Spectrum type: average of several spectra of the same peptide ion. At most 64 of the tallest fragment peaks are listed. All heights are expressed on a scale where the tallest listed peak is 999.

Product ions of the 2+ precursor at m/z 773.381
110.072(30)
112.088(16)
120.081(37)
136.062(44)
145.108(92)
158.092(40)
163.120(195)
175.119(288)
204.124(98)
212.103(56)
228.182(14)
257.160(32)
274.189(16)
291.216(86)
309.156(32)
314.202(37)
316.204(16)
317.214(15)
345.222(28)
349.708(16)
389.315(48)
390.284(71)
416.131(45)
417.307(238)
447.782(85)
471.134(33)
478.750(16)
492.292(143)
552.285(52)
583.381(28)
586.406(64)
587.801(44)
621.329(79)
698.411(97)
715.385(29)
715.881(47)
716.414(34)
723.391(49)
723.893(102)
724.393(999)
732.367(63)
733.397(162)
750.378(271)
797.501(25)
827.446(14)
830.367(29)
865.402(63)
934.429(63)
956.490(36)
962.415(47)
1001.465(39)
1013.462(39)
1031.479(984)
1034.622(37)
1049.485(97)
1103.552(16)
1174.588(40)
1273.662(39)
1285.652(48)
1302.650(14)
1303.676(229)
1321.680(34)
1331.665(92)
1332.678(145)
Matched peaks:
| m/z | ion |
|---|---|
| 175.119 | y1 |
| 274.189 | y2 |
| 345.222 | y3 |
| 492.292 | y4 |
| 621.329 | y5 |
| 750.378 | y6 |
| 865.402 | y7 |
| 417.307 | b1 |
| 158.092 | y1-NH3 |
| 257.160 | y2-NH3 |
| 732.367 | y6-H2O |
| 934.429 | y8-H3PO4 |
| 1031.479 | y9-H3PO4 |
| 583.381 | b3-H3PO4 |
| 698.411 | b4-H3PO4 |
| 827.446 | b5-H3PO4 |
| 956.490 | b6-H3PO4 |
| 478.750 | b6-H3PO4(2+) |
| 1103.552 | b7-H3PO4 |
| 552.285 | b7-H3PO4(2+) |
| 1174.588 | b8-H3PO4 |
| 587.801 | b8-H3PO4(2+) |
| 1273.662 | b9-H3PO4 |
| 389.315 | a1 |
| 724.393 | p-H3PO4(2+) |
| 112.088 | R-NH3 immonium |
| 120.081 | F immonium |
| 145.108 | whole tag |
Sequence: (+144.10)-K(+144.10)PS(+79.97)DEEFAVR
Probability correct: 99%
PTMs: an iTRAQ 4-plex tag on the N-terminus, an iTRAQ 4-plex tag on K1 and phosphorylation on S3; Molecular formula: C59[13C]6H105N16[15N]2O23P; Matched intensity: 63%; Backbone bonds with an ion: 8 of 9; From protein: Rho guanine nucleotide exchange factor 7 (Arhgef7, Q9ES28); Protein positions: 671-680; Order not shown by the fragments: P2-S3

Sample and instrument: The specimen is from Mus musculus. Fragmented by HCD.